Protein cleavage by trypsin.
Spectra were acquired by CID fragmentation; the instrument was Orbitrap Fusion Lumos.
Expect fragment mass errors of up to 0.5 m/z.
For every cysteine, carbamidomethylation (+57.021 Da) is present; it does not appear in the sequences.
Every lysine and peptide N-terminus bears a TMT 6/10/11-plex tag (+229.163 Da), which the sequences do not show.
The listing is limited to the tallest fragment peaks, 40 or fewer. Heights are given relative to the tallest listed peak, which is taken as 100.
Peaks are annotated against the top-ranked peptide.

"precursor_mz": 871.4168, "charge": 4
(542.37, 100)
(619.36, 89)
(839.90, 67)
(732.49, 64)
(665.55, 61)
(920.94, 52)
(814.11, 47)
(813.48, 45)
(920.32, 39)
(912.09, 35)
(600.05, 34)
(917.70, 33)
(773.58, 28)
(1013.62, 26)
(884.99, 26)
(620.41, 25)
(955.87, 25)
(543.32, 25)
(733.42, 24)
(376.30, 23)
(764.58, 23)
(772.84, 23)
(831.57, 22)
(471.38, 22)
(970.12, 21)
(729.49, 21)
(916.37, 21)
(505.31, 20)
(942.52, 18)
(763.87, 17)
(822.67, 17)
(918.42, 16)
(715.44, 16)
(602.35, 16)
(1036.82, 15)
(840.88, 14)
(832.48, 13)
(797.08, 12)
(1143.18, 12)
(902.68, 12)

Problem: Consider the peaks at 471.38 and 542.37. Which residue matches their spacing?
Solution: The gap comes to 70.99. The residue that fits is alanine (A), residue mass 71.04.

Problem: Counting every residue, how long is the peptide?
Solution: 27 amino acid residues.

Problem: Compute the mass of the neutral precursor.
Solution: 3481.638 Da, which is the difference m/z − 1.00728 multiplied by 4.

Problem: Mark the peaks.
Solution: 376.30 (y1 +K), 505.31 (y2 +E), 619.36 (y3 +N), 732.49 (y4 +I), 831.57 (y5 +V), 797.08 (y12++), 920.32 (y14++ +CS), 970.12 (y15++ +V), 1013.62 (y16++ +S), 1143.18 (y18++ +MQ), 471.38 (b2 +QL), 542.37 (b3 +A), 942.52 (b7), 600.05 (b9++ +QQ), 665.55 (b10++ +M), 822.67 (b13++ +QSV), 902.68 (b14++ +C), 715.44 (y4-NH3), 602.35 (y3-NH3 or y9++), 813.48 (b13-H2O++ or y5-H2O), 543.32 (b3 13C), 620.41 (y3 13C), 733.42 (y4 13C), 832.48 (y5 13C)

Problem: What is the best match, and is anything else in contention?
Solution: QLAPGM[Oxidation]VQQMQSVCSDCNGEGEVINEK - 85%; or QLAPGMVQQM[Oxidation]QSVCSDCNGEGEVINEK - 10%